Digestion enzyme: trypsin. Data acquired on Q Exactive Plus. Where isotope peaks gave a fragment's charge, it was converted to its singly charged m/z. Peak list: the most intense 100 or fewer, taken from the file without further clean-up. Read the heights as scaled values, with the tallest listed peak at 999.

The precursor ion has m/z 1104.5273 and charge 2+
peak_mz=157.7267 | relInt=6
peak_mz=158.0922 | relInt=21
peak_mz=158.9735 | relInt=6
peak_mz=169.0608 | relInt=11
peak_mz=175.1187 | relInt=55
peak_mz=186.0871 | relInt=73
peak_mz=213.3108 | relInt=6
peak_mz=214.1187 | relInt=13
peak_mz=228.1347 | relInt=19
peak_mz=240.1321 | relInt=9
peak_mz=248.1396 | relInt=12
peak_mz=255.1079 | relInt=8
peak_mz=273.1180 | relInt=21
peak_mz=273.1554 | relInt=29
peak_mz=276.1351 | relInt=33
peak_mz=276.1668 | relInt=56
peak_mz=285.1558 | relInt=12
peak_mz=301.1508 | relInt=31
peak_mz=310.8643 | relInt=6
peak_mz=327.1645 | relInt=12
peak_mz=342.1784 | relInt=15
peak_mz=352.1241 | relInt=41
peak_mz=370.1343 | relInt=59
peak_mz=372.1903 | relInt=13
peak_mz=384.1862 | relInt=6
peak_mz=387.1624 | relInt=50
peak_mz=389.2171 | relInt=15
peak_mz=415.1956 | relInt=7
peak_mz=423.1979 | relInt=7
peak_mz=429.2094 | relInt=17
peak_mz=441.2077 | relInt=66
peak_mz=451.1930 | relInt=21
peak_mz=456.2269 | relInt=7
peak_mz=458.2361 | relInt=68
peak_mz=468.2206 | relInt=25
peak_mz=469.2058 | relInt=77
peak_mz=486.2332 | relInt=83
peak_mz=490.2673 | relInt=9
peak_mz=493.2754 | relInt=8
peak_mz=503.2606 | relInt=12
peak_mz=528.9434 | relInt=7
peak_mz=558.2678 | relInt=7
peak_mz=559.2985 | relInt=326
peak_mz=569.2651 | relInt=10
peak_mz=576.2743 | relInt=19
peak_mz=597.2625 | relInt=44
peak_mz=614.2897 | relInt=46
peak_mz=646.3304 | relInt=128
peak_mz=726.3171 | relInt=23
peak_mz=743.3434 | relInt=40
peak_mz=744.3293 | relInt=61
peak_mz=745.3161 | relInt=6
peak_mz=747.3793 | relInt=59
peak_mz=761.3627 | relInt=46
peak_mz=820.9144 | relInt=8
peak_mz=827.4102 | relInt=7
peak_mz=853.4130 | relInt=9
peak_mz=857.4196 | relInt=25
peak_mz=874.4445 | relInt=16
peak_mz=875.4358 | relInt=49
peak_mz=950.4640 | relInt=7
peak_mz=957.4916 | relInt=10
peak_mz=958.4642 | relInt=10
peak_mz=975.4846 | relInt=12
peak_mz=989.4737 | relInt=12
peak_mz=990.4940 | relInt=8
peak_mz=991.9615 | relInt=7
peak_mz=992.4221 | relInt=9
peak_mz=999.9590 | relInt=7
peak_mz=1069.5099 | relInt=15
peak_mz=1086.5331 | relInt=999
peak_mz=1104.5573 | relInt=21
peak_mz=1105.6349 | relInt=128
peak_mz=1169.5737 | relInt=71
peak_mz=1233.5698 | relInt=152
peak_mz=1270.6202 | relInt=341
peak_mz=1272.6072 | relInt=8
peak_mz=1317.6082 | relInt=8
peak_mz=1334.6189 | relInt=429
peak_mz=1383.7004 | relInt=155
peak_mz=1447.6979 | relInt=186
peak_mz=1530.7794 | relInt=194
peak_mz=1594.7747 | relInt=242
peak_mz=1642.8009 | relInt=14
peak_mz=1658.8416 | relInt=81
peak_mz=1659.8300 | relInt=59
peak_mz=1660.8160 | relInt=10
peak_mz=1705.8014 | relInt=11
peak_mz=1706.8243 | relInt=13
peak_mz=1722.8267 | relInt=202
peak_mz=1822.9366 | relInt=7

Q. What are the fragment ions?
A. 175.1187 y1, 276.1668 y2, 559.2985 y4, 646.3304 y5, 747.3793 y6, 875.4358 y7, 989.4737 y8, 1086.5331 y9, 1233.5698 y10, 1334.6189 y11, 1447.6979 y12, 1594.7747 y13, 1722.8267 y14, 186.0871 b2, 273.1180 b3, 387.1624 b5, 486.2332 b6, 614.2897 b7, 761.3627 b8, 874.4445 b9, 975.4846 b10, 1069.5099 y9-17, 1169.5737 y10-64, 1270.6202 y11-64, 1383.7004 y12-64, 1530.7794 y13-64, 1705.8014 y14-17, 853.4130 y14-17^2+, 169.0608 b2-17, 255.1079 b3-18, 370.1343 b5-17, 468.2206 b6-18, 469.2058 b6-17, 597.2625 b7-17, 743.3434 b8-18, 744.3293 b8-17, 857.4196 b9-17, 958.4642 b10-17, 158.0922 a2, 458.2361 a6, 214.1187 internal GGV, 228.1347 internal VQ, 248.1396 internal QF-28, 276.1351 internal QF, 285.1558 internal GVQ, 301.1508 internal SGGV, 342.1784 internal GGVQ, 389.2171 internal QFI, 441.2077 internal PNQT, 490.2673 internal QFIT

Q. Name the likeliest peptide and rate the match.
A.
1. NASGGVQFITM(ox)PNQTSPWTR [0.99]

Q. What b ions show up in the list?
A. b2, b3, b5, b6, b7, b8, b9 and b10.

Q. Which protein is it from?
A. Superoxide dismutase (sodA, A0A060HP82), residues 147 to 166.

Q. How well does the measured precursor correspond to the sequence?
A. Calculation gives m/z 1104.5288, hence an error of -1.3 ppm.